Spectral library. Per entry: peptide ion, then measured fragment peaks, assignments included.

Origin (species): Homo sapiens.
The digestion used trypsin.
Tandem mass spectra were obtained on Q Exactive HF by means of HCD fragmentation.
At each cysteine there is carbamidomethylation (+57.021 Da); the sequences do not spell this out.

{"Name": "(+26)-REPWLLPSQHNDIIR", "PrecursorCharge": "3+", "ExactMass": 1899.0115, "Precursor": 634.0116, "ms2": [
  {"mz": 120.0804, "intensity": 20},
  {"mz": 129.1019, "intensity": 15},
  {"mz": 130.0647, "intensity": 17},
  {"mz": 130.0858, "intensity": 7},
  {"mz": 136.0753, "intensity": 8},
  {"mz": 141.1017, "intensity": 9},
  {"mz": 147.1124, "intensity": 9},
  {"mz": 155.1175, "intensity": 7},
  {"mz": 157.0966, "intensity": 8, "annotation": "PS-CO internal"},
  {"mz": 158.0920, "intensity": 6, "annotation": "y1-NH3"},
  {"mz": 159.0912, "intensity": 10, "annotation": "imm(W)"},
  {"mz": 175.1184, "intensity": 42, "annotation": "y1"},
  {"mz": 183.1234, "intensity": 13, "annotation": "b1"},
  {"mz": 185.0915, "intensity": 7, "annotation": "PS internal"},
  {"mz": 202.1185, "intensity": 6},
  {"mz": 252.1088, "intensity": 5, "annotation": "HN internal"},
  {"mz": 256.1440, "intensity": 6, "annotation": "PW-CO internal"},
  {"mz": 271.1759, "intensity": 6, "annotation": "y2-NH3"},
  {"mz": 284.1390, "intensity": 12, "annotation": "PW internal"},
  {"mz": 284.1552, "intensity": 22},
  {"mz": 288.2026, "intensity": 9, "annotation": "y2"},
  {"mz": 295.1394, "intensity": 12, "annotation": "b2-NH3"},
  {"mz": 298.1522, "intensity": 13, "annotation": "b4²⁺"},
  {"mz": 312.1661, "intensity": 14, "annotation": "b2"},
  {"mz": 367.1350, "intensity": 8, "annotation": "HND internal"},
  {"mz": 384.2103, "intensity": 23, "annotation": "y6²⁺"},
  {"mz": 397.2232, "intensity": 7, "annotation": "PWL internal"},
  {"mz": 401.2859, "intensity": 34, "annotation": "y3"},
  {"mz": 409.2181, "intensity": 7, "annotation": "b3"},
  {"mz": 439.2345, "intensity": 8, "annotation": "y7-H2O²⁺"},
  {"mz": 439.7270, "intensity": 7, "annotation": "y7-NH3²⁺"},
  {"mz": 478.1666, "intensity": 6},
  {"mz": 480.2186, "intensity": 6, "annotation": "HNDI internal"},
  {"mz": 491.7555, "intensity": 12, "annotation": "y8²⁺"},
  {"mz": 516.3129, "intensity": 16, "annotation": "y4"},
  {"mz": 540.2819, "intensity": 22, "annotation": "y9²⁺"},
  {"mz": 550.2750, "intensity": 7},
  {"mz": 567.3021, "intensity": 20, "annotation": "b9²⁺"},
  {"mz": 578.2700, "intensity": 9, "annotation": "b4-NH3"},
  {"mz": 579.3251, "intensity": 8},
  {"mz": 595.2967, "intensity": 80, "annotation": "b4"},
  {"mz": 613.3283, "intensity": 8, "annotation": "y5-NH3"},
  {"mz": 630.3549, "intensity": 54, "annotation": "y5"},
  {"mz": 679.2771, "intensity": 10, "annotation": "PSQHND internal"},
  {"mz": 680.3857, "intensity": 74, "annotation": "a5"},
  {"mz": 708.3804, "intensity": 100, "annotation": "b5"},
  {"mz": 712.2760, "intensity": 8},
  {"mz": 750.3814, "intensity": 6},
  {"mz": 767.4134, "intensity": 49, "annotation": "y6"},
  {"mz": 792.3591, "intensity": 8},
  {"mz": 793.4694, "intensity": 58, "annotation": "a6"},
  {"mz": 821.4638, "intensity": 55, "annotation": "b6"},
  {"mz": 878.4449, "intensity": 15, "annotation": "y7-NH3"},
  {"mz": 895.4722, "intensity": 14, "annotation": "y7"},
  {"mz": 965.4814, "intensity": 6, "annotation": "y8-NH3"},
  {"mz": 977.5547, "intensity": 9, "annotation": "a8"},
  {"mz": 982.5032, "intensity": 32, "annotation": "y8"},
  {"mz": 1005.5499, "intensity": 6, "annotation": "b8"},
  {"mz": 1061.5452, "intensity": 7, "annotation": "y9-H2O"},
  {"mz": 1062.5319, "intensity": 11, "annotation": "y9-NH3"},
  {"mz": 1079.5560, "intensity": 91, "annotation": "y9"},
  {"mz": 1105.6115, "intensity": 14, "annotation": "a9"},
  {"mz": 1133.6089, "intensity": 9, "annotation": "b9"},
  {"mz": 1192.6415, "intensity": 7, "annotation": "y10"}
]}
Confidence: very likely

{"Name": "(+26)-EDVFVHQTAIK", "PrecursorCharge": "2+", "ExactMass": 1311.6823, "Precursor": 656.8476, "ms2": [
  {"mz": 120.0804, "intensity": 10, "annotation": "imm(F)"},
  {"mz": 128.0705, "intensity": 8, "annotation": "a1"},
  {"mz": 129.1019, "intensity": 25, "annotation": "y1-H2O"},
  {"mz": 130.0858, "intensity": 18, "annotation": "y1-NH3"},
  {"mz": 132.0765, "intensity": 8},
  {"mz": 147.1125, "intensity": 24, "annotation": "y1"},
  {"mz": 151.0546, "intensity": 7},
  {"mz": 156.0653, "intensity": 7, "annotation": "b1"},
  {"mz": 161.3335, "intensity": 7},
  {"mz": 162.6463, "intensity": 6},
  {"mz": 169.1333, "intensity": 19},
  {"mz": 175.1186, "intensity": 20},
  {"mz": 176.5114, "intensity": 7},
  {"mz": 178.5830, "intensity": 7},
  {"mz": 183.1485, "intensity": 71},
  {"mz": 197.1280, "intensity": 13},
  {"mz": 211.1434, "intensity": 22},
  {"mz": 213.1591, "intensity": 74},
  {"mz": 219.5166, "intensity": 6},
  {"mz": 226.0822, "intensity": 7},
  {"mz": 235.7314, "intensity": 6},
  {"mz": 236.4731, "intensity": 6},
  {"mz": 241.1541, "intensity": 31},
  {"mz": 242.1495, "intensity": 9},
  {"mz": 243.0975, "intensity": 58, "annotation": "a2"},
  {"mz": 243.1078, "intensity": 9},
  {"mz": 245.7938, "intensity": 7},
  {"mz": 260.1967, "intensity": 6, "annotation": "y2"},
  {"mz": 266.1241, "intensity": 10},
  {"mz": 271.0918, "intensity": 100, "annotation": "b2"},
  {"mz": 325.1867, "intensity": 7},
  {"mz": 330.5652, "intensity": 6},
  {"mz": 342.1645, "intensity": 7, "annotation": "a3"},
  {"mz": 349.2031, "intensity": 7, "annotation": "y6²⁺"},
  {"mz": 356.1914, "intensity": 9},
  {"mz": 370.1586, "intensity": 40, "annotation": "b3"},
  {"mz": 385.2217, "intensity": 7},
  {"mz": 432.2827, "intensity": 11, "annotation": "y4"},
  {"mz": 492.9040, "intensity": 9},
  {"mz": 517.2281, "intensity": 10, "annotation": "b4"},
  {"mz": 570.2501, "intensity": 10},
  {"mz": 632.3717, "intensity": 13},
  {"mz": 641.8184, "intensity": 6},
  {"mz": 679.3876, "intensity": 7, "annotation": "y6-H2O"},
  {"mz": 684.3458, "intensity": 6},
  {"mz": 697.3969, "intensity": 16, "annotation": "y6"},
  {"mz": 716.3537, "intensity": 32},
  {"mz": 763.7714, "intensity": 7},
  {"mz": 796.4663, "intensity": 15, "annotation": "y7"},
  {"mz": 802.4756, "intensity": 7},
  {"mz": 815.4868, "intensity": 7},
  {"mz": 830.3915, "intensity": 14},
  {"mz": 859.4988, "intensity": 35},
  {"mz": 911.6328, "intensity": 7},
  {"mz": 943.5306, "intensity": 13, "annotation": "y8"},
  {"mz": 971.5223, "intensity": 8},
  {"mz": 1084.5679, "intensity": 7},
  {"mz": 1101.5990, "intensity": 22},
  {"mz": 1180.0692, "intensity": 15},
  {"mz": 1200.0508, "intensity": 8}
]}
Confidence: very likely

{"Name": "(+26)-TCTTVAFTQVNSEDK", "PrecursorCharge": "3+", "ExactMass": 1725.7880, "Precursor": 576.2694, "ms2": [
  {"mz": 120.0804, "intensity": 100, "annotation": "imm(F)"},
  {"mz": 129.1019, "intensity": 37, "annotation": "y1-H2O"},
  {"mz": 130.0682, "intensity": 14},
  {"mz": 130.0858, "intensity": 10, "annotation": "y1-NH3"},
  {"mz": 132.0640, "intensity": 7},
  {"mz": 133.0427, "intensity": 8, "annotation": "imm(C(cam))"},
  {"mz": 136.0753, "intensity": 18},
  {"mz": 145.0969, "intensity": 12},
  {"mz": 146.0962, "intensity": 10},
  {"mz": 147.1124, "intensity": 21, "annotation": "y1"},
  {"mz": 157.0966, "intensity": 6},
  {"mz": 158.0919, "intensity": 13},
  {"mz": 169.0967, "intensity": 7},
  {"mz": 175.1184, "intensity": 77},
  {"mz": 179.0480, "intensity": 6},
  {"mz": 183.1123, "intensity": 7},
  {"mz": 185.0915, "intensity": 32},
  {"mz": 186.1233, "intensity": 8},
  {"mz": 187.0893, "intensity": 6, "annotation": "y3-H2O²⁺"},
  {"mz": 199.1073, "intensity": 6},
  {"mz": 200.1390, "intensity": 6},
  {"mz": 203.1022, "intensity": 6},
  {"mz": 213.0865, "intensity": 14},
  {"mz": 215.0845, "intensity": 9},
  {"mz": 217.1340, "intensity": 13},
  {"mz": 218.0588, "intensity": 16},
  {"mz": 223.1548, "intensity": 7},
  {"mz": 226.1179, "intensity": 6},
  {"mz": 230.1130, "intensity": 8},
  {"mz": 251.1496, "intensity": 8},
  {"mz": 260.1061, "intensity": 13, "annotation": "a2"},
  {"mz": 262.1394, "intensity": 20, "annotation": "y2"},
  {"mz": 271.1760, "intensity": 19},
  {"mz": 288.1006, "intensity": 14, "annotation": "b2"},
  {"mz": 289.0959, "intensity": 60},
  {"mz": 298.1397, "intensity": 9},
  {"mz": 353.1444, "intensity": 5},
  {"mz": 374.1852, "intensity": 12},
  {"mz": 389.1482, "intensity": 8, "annotation": "b3"},
  {"mz": 402.1784, "intensity": 10},
  {"mz": 454.1748, "intensity": 9},
  {"mz": 472.1842, "intensity": 34, "annotation": "b4-H2O"},
  {"mz": 478.2135, "intensity": 16, "annotation": "y4"},
  {"mz": 485.2817, "intensity": 11},
  {"mz": 490.1938, "intensity": 9, "annotation": "b4"},
  {"mz": 551.2909, "intensity": 9},
  {"mz": 558.2803, "intensity": 8},
  {"mz": 559.2643, "intensity": 40},
  {"mz": 571.2523, "intensity": 20, "annotation": "b5-H2O"},
  {"mz": 589.2633, "intensity": 7, "annotation": "b5"},
  {"mz": 592.2551, "intensity": 19, "annotation": "y5"},
  {"mz": 660.2999, "intensity": 9, "annotation": "b6"},
  {"mz": 664.3757, "intensity": 21},
  {"mz": 691.3233, "intensity": 20, "annotation": "y6"},
  {"mz": 709.4086, "intensity": 10},
  {"mz": 719.3692, "intensity": 6},
  {"mz": 802.3568, "intensity": 11, "annotation": "y7-NH3"},
  {"mz": 806.4047, "intensity": 9},
  {"mz": 807.4089, "intensity": 12},
  {"mz": 819.3808, "intensity": 7, "annotation": "y7"},
  {"mz": 850.4755, "intensity": 10},
  {"mz": 921.5117, "intensity": 6},
  {"mz": 993.4714, "intensity": 6},
  {"mz": 1019.4910, "intensity": 6}
]}
Confidence: very likely